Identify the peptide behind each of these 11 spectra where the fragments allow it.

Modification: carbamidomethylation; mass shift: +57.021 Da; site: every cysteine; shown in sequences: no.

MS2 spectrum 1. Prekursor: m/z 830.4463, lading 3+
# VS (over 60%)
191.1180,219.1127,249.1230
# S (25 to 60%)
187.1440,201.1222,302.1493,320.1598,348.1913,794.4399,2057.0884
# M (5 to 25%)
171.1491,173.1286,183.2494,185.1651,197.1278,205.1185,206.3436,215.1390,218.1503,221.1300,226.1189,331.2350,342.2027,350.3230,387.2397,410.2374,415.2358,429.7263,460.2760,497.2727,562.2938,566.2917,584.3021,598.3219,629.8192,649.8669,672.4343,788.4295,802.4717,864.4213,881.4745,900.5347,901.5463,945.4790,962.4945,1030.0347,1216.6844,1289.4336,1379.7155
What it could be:
- AFTLTGAYTGKYSDLVELVELAK | probable, 90%
Calculated mass: 2488.3101 Da | Bond coverage: 8 of 22 | Precursor neutral mass: 2488.317 Da
Assignments:
218.1503,y2 +AK
331.2350,y3 +L
460.2760,y4 +E
672.4343,y6 +LV
900.5347,y8 +VE
2057.0884,y19
219.1127,b2 +AF
320.1598,b3 +T
201.1222,y2-NH3
302.1493,b3-H2O
415.2358,b4-H2O
191.1180,a2
187.1440,TL-CO internal
197.1278,TL-H2O internal
215.1390,TL internal
221.1300,FT-CO internal
249.1230,FT internal
342.2027,LVE internal

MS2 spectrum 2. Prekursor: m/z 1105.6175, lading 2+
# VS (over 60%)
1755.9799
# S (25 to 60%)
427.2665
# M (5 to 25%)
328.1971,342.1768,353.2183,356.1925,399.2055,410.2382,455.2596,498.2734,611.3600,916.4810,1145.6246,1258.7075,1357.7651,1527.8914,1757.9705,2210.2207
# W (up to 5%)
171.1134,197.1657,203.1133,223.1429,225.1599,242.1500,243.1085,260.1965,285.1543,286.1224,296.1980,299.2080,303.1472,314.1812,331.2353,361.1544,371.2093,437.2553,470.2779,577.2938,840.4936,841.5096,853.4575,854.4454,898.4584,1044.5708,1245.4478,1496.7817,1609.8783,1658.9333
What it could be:
- GIAGGVPMGLVLTKPEIMDAIK | secure, 99%
Calculated mass: 2209.2214 Da | Bond coverage: 14 of 21 | Precursor neutral mass: 2209.220 Da
Assignments:
260.1965,y2 +IK
331.2353,y3 +A
577.2938,y5 +MD
916.4810,y8 +PEI
1044.5708,y9 +K
1145.6246,y10 +T
1258.7075,y11 +L
1357.7651,y12 +V
1527.8914,y14 +GL
1658.9333,y15 +M
1755.9799,y16 +P
171.1134,b2 +GI
242.1500,b3 +A
356.1925,b5 +GG
455.2596,b6 +V
853.4575,b10
898.4584,y8-H2O
437.2553,b6-H2O
328.1971,a5
427.2665,a6
2210.2207,parent
285.1543,AGGV internal
286.1224,PMG internal
399.2055,PMGL internal
498.2734,PMGLV internal
611.3600,PMGLVL internal

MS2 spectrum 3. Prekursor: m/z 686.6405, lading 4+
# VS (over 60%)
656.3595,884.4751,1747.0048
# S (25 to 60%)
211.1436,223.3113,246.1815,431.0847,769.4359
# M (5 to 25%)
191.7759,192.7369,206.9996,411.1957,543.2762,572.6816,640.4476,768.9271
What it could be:
- KEGEVILDIPLQAISAFRAEGFLVK | probable, 90%
Calculated mass: 2742.5320 Da | Bond coverage: 7 of 24 | Precursor neutral mass: 2742.533 Da
Assignments:
246.1815,y2 +VK
768.9271,y14²⁺
1747.0048,y16 +PL
543.2762,b5
656.3595,b6 +I
769.4359,b7 +L
884.4751,b8 +D
211.1436,IP internal

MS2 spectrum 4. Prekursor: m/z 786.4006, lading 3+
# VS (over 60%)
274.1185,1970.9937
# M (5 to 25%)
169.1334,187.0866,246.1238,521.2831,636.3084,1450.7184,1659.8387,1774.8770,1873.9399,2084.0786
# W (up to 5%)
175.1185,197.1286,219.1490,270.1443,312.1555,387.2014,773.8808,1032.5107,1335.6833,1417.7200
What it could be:
- SWIPVDLEATGRPALDDAAFGR | secure, 99%
Calculated mass: 2356.1812 Da | Bond coverage: 11 of 21 | Precursor neutral mass: 2356.180 Da
Assignments:
175.1185,y1 +R
521.2831,y5
636.3084,y6 +D
1032.5107,y10
1417.7200,y14
773.8808,y15²⁺ +E
1659.8387,y16 +L
1774.8770,y17 +D
1873.9399,y18 +V
1970.9937,y19 +P
2084.0786,y20 +I
274.1185,b2 +SW
387.2014,b3 +I
246.1238,a2
169.1334,PV-CO internal
197.1286,PV internal
312.1555,PVD internal

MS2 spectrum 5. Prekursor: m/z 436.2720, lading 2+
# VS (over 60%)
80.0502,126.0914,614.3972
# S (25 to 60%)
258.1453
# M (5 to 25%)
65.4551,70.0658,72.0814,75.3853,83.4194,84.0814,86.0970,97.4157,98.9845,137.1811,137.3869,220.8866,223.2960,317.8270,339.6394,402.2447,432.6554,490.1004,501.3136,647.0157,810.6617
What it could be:
- KEALAALR | uncertain, 60%
Precursor neutral mass: 870.529 Da
Assignments:
614.3972,y6
258.1453,b2 +KE
84.0814,imm. K-NH3
86.0970,imm. L/I

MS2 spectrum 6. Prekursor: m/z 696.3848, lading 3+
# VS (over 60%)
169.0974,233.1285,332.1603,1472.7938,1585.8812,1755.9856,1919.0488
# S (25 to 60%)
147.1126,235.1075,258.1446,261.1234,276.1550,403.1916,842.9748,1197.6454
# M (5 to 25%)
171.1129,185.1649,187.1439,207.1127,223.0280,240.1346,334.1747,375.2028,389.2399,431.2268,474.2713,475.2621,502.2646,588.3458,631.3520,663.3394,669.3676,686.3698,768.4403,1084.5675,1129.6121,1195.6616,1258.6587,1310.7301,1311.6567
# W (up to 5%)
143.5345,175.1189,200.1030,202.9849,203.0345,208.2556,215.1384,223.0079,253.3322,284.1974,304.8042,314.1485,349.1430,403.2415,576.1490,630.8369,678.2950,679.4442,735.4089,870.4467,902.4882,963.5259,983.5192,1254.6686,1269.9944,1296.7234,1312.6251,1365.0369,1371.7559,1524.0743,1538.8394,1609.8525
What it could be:
- APYAVITLENIRDEIIEK | secure, 99%
Calculated mass: 2086.1310 Da | Bond coverage: 12 of 17 | Precursor neutral mass: 2086.133 Da
Assignments:
147.1126,y1 +K
276.1550,y2 +E
389.2399,y3 +I
902.4882,y7
1129.6121,y9 +NI
1258.6587,y10 +E
1371.7559,y11 +L
686.3698,y11²⁺
1472.7938,y12 +T
1585.8812,y13 +I
842.9748,y14²⁺ +V
1755.9856,y15 +A
1919.0488,y16 +Y
169.0974,b2 +AP
332.1603,b3 +Y
403.1916,b4 +A
502.2646,b5 +V
258.1446,y2-H2O
314.1485,b3-H2O
375.2028,a4
474.2713,a5
171.1129,AV internal
187.1439,IT-CO internal
207.1127,YA-CO internal
215.1384,IT internal
233.1285,PY-CO internal
235.1075,YA internal
261.1234,PY internal
284.1974,AVI internal
334.1747,YAV internal
431.2268,PYAV internal

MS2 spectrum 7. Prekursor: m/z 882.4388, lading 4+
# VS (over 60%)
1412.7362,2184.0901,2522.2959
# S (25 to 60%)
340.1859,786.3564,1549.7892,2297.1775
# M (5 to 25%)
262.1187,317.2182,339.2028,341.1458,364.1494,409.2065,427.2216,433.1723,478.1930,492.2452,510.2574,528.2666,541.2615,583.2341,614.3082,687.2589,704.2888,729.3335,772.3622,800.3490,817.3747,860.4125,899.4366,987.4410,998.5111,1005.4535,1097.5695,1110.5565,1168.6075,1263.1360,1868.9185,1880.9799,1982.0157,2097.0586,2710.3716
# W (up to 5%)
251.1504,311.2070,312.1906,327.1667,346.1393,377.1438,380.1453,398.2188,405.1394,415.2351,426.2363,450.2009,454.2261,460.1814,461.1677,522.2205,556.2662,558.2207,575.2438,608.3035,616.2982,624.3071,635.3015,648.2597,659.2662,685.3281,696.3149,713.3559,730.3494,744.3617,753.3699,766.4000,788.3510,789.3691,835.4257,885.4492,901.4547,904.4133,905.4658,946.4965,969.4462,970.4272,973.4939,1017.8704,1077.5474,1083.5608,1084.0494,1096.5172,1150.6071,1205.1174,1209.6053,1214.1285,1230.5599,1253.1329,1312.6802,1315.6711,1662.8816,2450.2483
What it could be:
- TDFNPEISTPQISDTAFIHPFAVVIGDCHIGK | secure, 99%
Calculated mass: 3525.7239 Da | Bond coverage: 25 of 31 | Precursor neutral mass: 3525.726 Da
Assignments:
317.2182,y3 +IGK
614.3082,y5 +CH
729.3335,y6 +D
786.3564,y7 +G
899.4366,y8 +I
998.5111,y9 +V
1097.5695,y10 +V
1168.6075,y11 +A
1315.6711,y12 +F
1412.7362,y13 +P
1549.7892,y14 +H
1662.8816,y15 +I
905.4658,y16²⁺ +F
1880.9799,y17 +A
1982.0157,y18 +T
2097.0586,y19 +D
2184.0901,y20 +S
2297.1775,y21 +I
766.4000,y21³⁺
2522.2959,y23 +PQ
2710.3716,y25 +ST
364.1494,b3 +TDF
478.1930,b4 +N
575.2438,b5 +P
704.2888,b6 +E
817.3747,b7 +I
904.4133,b8 +S
1005.4535,b9 +T
1230.5599,b11 +PQ
1150.6071,y11-H2O
1084.0494,y20-NH3²⁺
1253.1329,y23-NH3²⁺
346.1393,b3-H2O
460.1814,b4-H2O
461.1677,b4-NH3
558.2207,b5-NH3
687.2589,b6-NH3
800.3490,b7-NH3
987.4410,b9-H2O
450.2009,a4
251.1504,IH internal
262.1187,FN internal
327.1667,TPQ internal
339.2028,PQI internal
340.1859,PEI internal
341.1458,NPE internal
377.1438,DFN internal
398.2188,FIH internal
415.2351,PFAV internal
426.2363,PQIS internal
427.2216,PEIS internal
454.2261,NPEI internal
528.2666,PEIST internal
541.2615,PQISD internal

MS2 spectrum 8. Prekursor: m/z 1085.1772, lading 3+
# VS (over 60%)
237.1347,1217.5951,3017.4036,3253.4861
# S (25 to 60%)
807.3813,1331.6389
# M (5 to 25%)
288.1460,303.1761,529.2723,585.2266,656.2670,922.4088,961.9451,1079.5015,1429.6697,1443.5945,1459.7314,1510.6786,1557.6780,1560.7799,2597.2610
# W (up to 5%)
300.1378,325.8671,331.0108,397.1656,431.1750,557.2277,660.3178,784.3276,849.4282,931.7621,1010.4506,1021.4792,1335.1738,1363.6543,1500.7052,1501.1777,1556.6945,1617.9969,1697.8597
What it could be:
- HVCGMAGANSTELDLHTKNPVVDFMPEQR | secure, 99%
Calculated mass: 3252.5114 Da | Bond coverage: 17 of 28 | Precursor neutral mass: 3252.510 Da
Assignments:
303.1761,y2 +QR
529.2723,y4 +PE
660.3178,y5 +M
807.3813,y6 +F
922.4088,y7 +D
1021.4792,y8 +V
1217.5951,y10 +PV
1331.6389,y11 +N
1459.7314,y12 +K
1560.7799,y13 +T
1697.8597,y14 +H
849.4282,y14²⁺
1335.1738,y24²⁺
3017.4036,y27 +CGM
237.1347,b2 +HV
397.1656,b3 +C
585.2266,b5 +GM
656.2670,b6 +A
784.3276,b8 +GA
1443.5945,b14
1556.6945,b15 +L
961.9451,b18²⁺ +HTK
1500.7052,y27-NH3²⁺
1010.4506,b19-NH3²⁺
1079.5015,parent-NH3³⁺

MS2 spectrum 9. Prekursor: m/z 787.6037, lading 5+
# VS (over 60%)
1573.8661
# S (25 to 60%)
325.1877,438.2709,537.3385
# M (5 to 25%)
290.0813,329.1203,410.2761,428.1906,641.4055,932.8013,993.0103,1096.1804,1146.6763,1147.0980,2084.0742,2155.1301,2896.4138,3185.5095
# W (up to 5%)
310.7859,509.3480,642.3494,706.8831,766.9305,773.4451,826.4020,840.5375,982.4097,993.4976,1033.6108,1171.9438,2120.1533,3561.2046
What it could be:
- VIPINLVCETGMTDVHAVFYVYENEEAAKKQLPR | probable, 90%
Calculated mass: 3932.9805 Da | Bond coverage: 10 of 33 | Precursor neutral mass: 3932.982 Da
Assignments:
641.4055,y5
840.5375,y7 +AK
642.3494,y11²⁺
706.8831,y12²⁺ +E
993.0103,y16²⁺
2084.0742,y17 +V
2155.1301,y18 +A
2896.4138,y25
3185.5095,y27 +CE
537.3385,b5
325.1877,PIN internal
438.2709,IPIN internal

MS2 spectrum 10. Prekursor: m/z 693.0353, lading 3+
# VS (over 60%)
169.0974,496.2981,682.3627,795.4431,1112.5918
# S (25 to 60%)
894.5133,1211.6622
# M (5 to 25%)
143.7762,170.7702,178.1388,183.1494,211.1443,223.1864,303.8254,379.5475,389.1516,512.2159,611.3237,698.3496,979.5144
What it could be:
- APPIVECVVSMVLADHAIR | probable, 90%
Calculated mass: 2076.0860 Da | Bond coverage: 8 of 18 | Precursor neutral mass: 2076.084 Da
Assignments:
496.2981,y4
611.3237,y5 +D
682.3627,y6 +A
795.4431,y7 +L
894.5133,y8 +V
1112.5918,y10 +SM
1211.6622,y11 +V
169.0974,b2 +AP
183.1494,PI-CO internal
211.1443,PI internal
389.1516,VEC internal
698.3496,PIVECV internal

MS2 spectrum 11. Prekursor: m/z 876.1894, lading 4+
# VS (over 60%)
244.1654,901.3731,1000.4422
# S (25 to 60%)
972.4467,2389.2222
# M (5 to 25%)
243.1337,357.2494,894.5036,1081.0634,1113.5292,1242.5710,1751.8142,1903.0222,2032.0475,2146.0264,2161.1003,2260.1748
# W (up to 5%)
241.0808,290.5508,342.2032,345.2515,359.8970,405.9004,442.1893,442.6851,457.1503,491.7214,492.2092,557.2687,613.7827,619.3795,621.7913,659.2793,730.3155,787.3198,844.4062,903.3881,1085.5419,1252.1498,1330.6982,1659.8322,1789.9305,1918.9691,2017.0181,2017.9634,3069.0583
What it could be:
- TNDRGDAGNVIEVEEDTITLERGPTAEYVIPK | probable, 90%
Calculated mass: 3500.7271 Da | Bond coverage: 14 of 31 | Precursor neutral mass: 3500.728 Da
Assignments:
244.1654,y2 +PK
357.2494,y3 +I
619.3795,y5 +YV
894.5036,y16²⁺
1903.0222,y17 +D
2032.0475,y18 +E
2161.1003,y19 +E
1081.0634,y19²⁺
2260.1748,y20 +V
2389.2222,y21 +E
659.2793,b6
730.3155,b7 +A
787.3198,b8 +G
901.3731,b9 +N
1000.4422,b10 +V
1113.5292,b11 +I
557.2687,b11²⁺
1242.5710,b12 +E
621.7913,b12²⁺
442.1893,b9-H2O²⁺
442.6851,b9-NH3²⁺
491.7214,b10-H2O²⁺
492.2092,b10-NH3²⁺
972.4467,a10
243.1337,IE internal
342.2032,VIE internal

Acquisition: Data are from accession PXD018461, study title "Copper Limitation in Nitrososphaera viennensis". Taxonomy: Nitrososphaera viennensis EN76. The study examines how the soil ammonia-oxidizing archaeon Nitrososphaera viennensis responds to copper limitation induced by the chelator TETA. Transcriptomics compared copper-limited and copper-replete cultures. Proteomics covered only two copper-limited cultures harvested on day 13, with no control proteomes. Protein cleavage by trypsin. Acquisition instrument: Q Exactive Plus. Where isotope peaks gave a fragment's charge, it was converted to its singly charged m/z.